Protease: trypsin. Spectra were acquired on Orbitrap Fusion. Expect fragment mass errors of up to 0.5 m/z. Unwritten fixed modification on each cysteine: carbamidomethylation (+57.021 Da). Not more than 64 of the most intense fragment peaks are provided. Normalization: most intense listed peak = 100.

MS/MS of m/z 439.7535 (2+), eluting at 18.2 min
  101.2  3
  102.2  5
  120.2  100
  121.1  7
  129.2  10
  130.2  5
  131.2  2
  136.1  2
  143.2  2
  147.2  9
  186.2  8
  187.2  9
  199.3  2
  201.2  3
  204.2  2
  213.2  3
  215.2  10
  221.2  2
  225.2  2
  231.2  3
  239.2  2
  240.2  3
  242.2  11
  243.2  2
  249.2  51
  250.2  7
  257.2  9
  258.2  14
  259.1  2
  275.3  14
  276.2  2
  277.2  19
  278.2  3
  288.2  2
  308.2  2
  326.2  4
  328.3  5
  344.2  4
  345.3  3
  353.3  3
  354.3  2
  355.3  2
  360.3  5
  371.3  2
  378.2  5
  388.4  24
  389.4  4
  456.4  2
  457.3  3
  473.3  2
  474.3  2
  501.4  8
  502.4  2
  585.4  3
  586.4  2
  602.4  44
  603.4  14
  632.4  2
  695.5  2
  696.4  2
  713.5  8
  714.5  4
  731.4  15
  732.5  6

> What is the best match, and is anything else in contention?
FETILQK, probability 0.99

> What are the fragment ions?
  129.2 y1-H2O
  147.2 y1
  249.2 a2
  257.2 y2-H2O
  258.2 y2-NH3
  275.3 y2
  277.2 b2
  360.3 b3-H2O
  378.2 b3
  388.4 y3
  389.4 y3 M+1
  473.3 b4-H2O
  501.4 y4
  502.4 y4 M+1
  585.4 y5-NH3
  602.4 y5
  603.4 y5 M+1
  713.5 y6-H2O
  731.4 y6
  732.5 b6

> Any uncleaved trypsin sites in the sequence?
None.

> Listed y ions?
y1, y2, y3, y4, y5 and y6.

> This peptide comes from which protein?
Ferritin Dps family protein (Nmar_0573, A9A256), residues 135 to 141.